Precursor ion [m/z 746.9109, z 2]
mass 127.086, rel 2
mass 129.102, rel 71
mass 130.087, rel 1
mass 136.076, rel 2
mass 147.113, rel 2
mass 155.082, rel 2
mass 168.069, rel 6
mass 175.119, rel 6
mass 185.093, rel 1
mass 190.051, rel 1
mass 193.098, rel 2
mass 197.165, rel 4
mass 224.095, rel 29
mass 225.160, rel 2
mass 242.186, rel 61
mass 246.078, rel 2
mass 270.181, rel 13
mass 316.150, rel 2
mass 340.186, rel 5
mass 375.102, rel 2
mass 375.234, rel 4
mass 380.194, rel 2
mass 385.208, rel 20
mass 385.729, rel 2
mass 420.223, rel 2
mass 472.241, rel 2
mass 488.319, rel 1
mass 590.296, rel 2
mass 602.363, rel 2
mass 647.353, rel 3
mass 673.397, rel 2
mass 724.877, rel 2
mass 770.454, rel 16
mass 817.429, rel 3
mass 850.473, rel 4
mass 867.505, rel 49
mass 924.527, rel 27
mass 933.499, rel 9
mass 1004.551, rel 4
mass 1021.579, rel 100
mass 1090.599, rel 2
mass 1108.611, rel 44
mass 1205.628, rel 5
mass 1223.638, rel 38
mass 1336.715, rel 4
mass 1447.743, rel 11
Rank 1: [+57.0215]-VLDSPGPPANITVR (80%); other (20%)
Annotated peaks: 127.086 is int(PG-CO); 129.102 is a1; 155.082 is int(PG); 175.119 is y1; 185.093 is int(SP); 242.186 is a2; 270.181 is b2; 316.150 is int(LDS); 375.234 is y3; 380.194 is int(PPAN); 385.208 is b3; 385.729 is y7²⁺; 420.223 is int(PGPPA); 472.241 is b4; 488.319 is y4; 602.363 is y5; 673.397 is y6; 770.454 is y7; 850.473 is y8-NH3; 867.505 is y8; 924.527 is y9; 1004.551 is y10-NH3; 1021.579 is y10; 1090.599 is y11-H2O; 1108.611 is y11; 1205.628 is y12-H2O; 1223.638 is y12; 1336.715 is y13

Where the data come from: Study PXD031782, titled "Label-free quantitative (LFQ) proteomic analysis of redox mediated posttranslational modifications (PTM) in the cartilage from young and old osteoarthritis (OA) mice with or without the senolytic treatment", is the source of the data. The origin of the sample is Mus musculus. Sample conditions: strain: C57BL/6; material: knee joint cartilage; health: osteoarthritis (anterior cruciate ligament transection). Proteolysis: trypsin. Spectra were acquired on Q Exactive HF.